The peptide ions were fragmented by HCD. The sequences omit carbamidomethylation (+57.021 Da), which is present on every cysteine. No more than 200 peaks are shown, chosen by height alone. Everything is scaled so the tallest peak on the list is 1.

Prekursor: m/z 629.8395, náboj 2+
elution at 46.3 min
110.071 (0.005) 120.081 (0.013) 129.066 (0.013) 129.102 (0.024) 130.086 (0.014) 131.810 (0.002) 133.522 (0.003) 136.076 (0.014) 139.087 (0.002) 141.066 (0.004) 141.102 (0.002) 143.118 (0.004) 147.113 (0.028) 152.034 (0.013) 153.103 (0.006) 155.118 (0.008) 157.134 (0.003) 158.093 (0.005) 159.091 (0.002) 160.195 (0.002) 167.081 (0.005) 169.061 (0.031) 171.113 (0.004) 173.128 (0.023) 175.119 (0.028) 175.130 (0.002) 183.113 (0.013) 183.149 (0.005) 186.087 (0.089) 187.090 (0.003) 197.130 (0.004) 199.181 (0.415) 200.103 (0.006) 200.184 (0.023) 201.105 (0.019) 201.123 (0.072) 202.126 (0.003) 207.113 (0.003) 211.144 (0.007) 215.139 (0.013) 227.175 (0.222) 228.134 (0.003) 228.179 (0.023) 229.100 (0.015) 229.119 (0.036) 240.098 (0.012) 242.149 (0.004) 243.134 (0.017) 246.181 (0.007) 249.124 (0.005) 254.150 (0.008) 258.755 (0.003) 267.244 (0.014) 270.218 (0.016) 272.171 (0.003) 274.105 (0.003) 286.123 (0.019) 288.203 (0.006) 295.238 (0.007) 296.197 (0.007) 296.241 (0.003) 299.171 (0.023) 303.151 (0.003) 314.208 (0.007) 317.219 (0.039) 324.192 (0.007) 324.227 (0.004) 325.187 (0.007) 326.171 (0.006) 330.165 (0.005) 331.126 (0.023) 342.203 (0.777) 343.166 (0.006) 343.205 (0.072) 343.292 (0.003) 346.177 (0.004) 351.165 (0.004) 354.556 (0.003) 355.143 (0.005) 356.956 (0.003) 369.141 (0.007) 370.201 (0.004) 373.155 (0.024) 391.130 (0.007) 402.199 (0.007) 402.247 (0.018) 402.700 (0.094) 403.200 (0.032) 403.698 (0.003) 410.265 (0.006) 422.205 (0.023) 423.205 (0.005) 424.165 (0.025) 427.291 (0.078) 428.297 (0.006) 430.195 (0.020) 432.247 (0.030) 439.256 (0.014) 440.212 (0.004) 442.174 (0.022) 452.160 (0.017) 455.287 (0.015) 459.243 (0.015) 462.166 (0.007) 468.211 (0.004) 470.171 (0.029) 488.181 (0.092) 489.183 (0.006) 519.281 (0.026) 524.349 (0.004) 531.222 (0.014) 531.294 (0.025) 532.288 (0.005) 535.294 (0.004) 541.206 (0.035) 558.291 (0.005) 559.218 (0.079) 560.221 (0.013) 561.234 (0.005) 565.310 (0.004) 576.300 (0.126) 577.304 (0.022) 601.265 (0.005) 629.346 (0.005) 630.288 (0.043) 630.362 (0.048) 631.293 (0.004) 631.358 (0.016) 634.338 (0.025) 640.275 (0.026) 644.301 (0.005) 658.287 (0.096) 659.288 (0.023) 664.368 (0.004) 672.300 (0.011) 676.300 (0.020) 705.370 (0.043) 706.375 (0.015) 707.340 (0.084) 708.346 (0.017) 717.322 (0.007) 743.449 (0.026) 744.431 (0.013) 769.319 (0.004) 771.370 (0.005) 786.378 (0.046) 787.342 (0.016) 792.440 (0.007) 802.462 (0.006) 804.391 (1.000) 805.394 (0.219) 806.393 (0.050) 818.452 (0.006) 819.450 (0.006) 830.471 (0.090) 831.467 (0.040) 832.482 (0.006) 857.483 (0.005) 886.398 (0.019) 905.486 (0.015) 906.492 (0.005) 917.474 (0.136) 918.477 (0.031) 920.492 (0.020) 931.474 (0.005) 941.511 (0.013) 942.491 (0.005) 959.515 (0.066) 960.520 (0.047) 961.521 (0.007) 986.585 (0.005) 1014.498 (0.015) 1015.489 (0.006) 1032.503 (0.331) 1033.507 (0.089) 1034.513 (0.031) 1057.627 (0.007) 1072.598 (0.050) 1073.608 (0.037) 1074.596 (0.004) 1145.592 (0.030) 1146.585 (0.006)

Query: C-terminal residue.
K (lysine).

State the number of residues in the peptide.
Its length is 12 residues.

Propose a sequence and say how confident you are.
LLDLPMGSDAVK
Confidence: high, 99%

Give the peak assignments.
147.113 = y1; 246.181 = y2; 317.219 = y3; 432.247 = y4; 519.281 = y5; 576.300 = y6; 707.340 = y7; 804.391 = y8; 402.700 = y8++; 917.474 = y9; 459.243 = y9++; 1032.503 = y10; 1145.592 = y11; 227.175 = b2; 342.203 = b3; 455.287 = b4; 129.102 = y1-H2O; 130.086 = y1-NH3; 558.291 = y6-H2O; 786.378 = y8-H2O; 1014.498 = y10-H2O; 324.192 = b3-H2O; 199.181 = a2; 314.208 = a3; 427.291 = a4; 143.118 = int AV-CO; 171.113 = int AV; 183.149 = int LP-CO; 201.105 = int PM-CO; 201.123 = int LD-CO; 211.144 = int LP; 229.100 = int PM; 229.119 = int LD; 274.105 = int SDA; 286.123 = int PMG; 326.171 = int DLP; 331.126 = int GSDA; 373.155 = int PMGS; 391.130 = int MGSD; 439.256 = int LDLP; 488.181 = int PMGSD; 559.218 = int PMGSDA; 200.184 = a2 M+1; 202.126 = int LD-CO M+1; 228.179 = b2 M+1; 343.205 = b3 M+1; 403.200 = y8++ M+1; 403.698 = y8++ M+2; 428.297 = a4 M+1; 489.183 = int PMGSD M+1; 560.221 = int PMGSDA M+1; 577.304 = y6 M+1; 708.346 = y7 M+1; 805.394 = y8 M+1; 806.393 = y8 M+2; 918.477 = y9 M+1; 1033.507 = y10 M+1; 1034.513 = y10 M+2; 1146.585 = y11 M+1

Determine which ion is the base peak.
Ion y8 is the peak at m/z 804.391: the last 8 residues (PMGSDAVK), charge 1+.